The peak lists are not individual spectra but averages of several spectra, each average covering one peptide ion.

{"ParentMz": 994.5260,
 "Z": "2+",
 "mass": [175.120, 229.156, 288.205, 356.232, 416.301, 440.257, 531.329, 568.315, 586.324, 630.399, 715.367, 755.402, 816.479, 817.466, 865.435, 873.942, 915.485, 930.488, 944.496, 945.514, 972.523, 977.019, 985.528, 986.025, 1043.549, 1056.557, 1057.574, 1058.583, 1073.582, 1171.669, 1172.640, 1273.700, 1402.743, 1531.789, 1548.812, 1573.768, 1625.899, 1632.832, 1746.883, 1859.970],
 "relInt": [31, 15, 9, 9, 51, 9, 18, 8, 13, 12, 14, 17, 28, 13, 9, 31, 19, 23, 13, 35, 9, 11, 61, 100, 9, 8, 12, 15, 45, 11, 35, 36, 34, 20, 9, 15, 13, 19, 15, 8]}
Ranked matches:
  KLNTEETVQEWVDKIR - confident
Modifications: none; Chemical formula: C87H142N24O29; Monoisotopic mass: 1987.0375 Da; Explained intensity: 78%; Cleavages seen: 14 of 15
Peaks accounted for:
175.120 → y1
288.205 → y2
356.232 → b3
416.301 → y3
440.257 → b4-17
531.329 → y4
568.315 → b5-18
586.324 → b5
630.399 → y5
715.367 → b6
816.479 → y6
865.435 → y14-17(2+)
873.942 → y14(2+)
915.485 → b8
930.488 → y15(2+)
945.514 → y7
985.528 → precursor-18(2+)
986.025 → precursor-17(2+)
1043.549 → b9
1056.557 → y8-17
1073.582 → y8
1273.700 → y10
1402.743 → y11
1531.789 → y12
1632.832 → y13
1746.883 → y14
1859.970 → y15

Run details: Source species: Escherichia coli. The data were collected using HCD fragmentation.